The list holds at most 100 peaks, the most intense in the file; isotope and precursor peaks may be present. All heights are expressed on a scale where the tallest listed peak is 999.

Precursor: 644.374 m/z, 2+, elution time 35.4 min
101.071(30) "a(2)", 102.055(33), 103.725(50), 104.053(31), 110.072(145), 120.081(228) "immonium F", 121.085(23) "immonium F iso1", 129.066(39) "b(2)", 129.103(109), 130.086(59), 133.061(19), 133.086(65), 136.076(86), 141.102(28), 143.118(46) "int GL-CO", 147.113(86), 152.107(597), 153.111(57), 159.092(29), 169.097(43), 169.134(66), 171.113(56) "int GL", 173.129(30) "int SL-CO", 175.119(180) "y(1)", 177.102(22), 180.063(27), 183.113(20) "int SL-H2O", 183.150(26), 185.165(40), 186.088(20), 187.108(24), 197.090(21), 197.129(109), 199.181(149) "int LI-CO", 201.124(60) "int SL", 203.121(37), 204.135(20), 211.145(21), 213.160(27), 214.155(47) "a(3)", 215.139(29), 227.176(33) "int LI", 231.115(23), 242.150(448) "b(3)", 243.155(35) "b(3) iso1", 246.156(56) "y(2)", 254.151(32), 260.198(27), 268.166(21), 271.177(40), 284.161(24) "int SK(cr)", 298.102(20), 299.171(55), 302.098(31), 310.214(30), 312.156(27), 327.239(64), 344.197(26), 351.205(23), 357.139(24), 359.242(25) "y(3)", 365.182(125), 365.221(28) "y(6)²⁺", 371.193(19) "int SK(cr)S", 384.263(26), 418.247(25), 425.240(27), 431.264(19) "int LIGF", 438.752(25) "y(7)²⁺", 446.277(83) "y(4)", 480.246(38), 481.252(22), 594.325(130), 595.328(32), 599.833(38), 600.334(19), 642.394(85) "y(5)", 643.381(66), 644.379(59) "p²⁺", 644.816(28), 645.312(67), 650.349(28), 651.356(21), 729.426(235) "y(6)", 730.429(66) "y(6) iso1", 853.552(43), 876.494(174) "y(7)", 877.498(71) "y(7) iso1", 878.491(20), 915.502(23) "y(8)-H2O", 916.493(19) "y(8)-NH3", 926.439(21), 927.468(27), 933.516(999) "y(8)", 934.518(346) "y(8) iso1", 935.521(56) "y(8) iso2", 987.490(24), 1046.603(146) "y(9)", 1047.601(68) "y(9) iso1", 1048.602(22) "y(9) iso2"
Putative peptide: AGLIGFSK(cr)SLAR
Estimated probability: 0.99
PTMs: crotonylation on K8
Molecular formula: C59H98N16O16
Matched intensity: 56%
Backbone bonds with an ion: 10 of 11
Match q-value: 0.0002
Protein: 3-oxoacyl-[acyl-carrier-protein] reductase FabG (fabG, P0AEK2)
Protein positions: 156-167
Taxon: Escherichia coli
Precursor neutral mass: 1286.733 Da
Residues the ladder does not order: A1-G2

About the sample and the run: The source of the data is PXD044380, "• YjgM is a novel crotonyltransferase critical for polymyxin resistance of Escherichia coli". Species of origin: Escherichia coli. The sample: material: whole-cell protein; genotype: wild type; extract: crotonyl-lysine peptide enrichment. Protein digestion was performed with trypsin. Instrument: Q Exactive; fragmentation: HCD.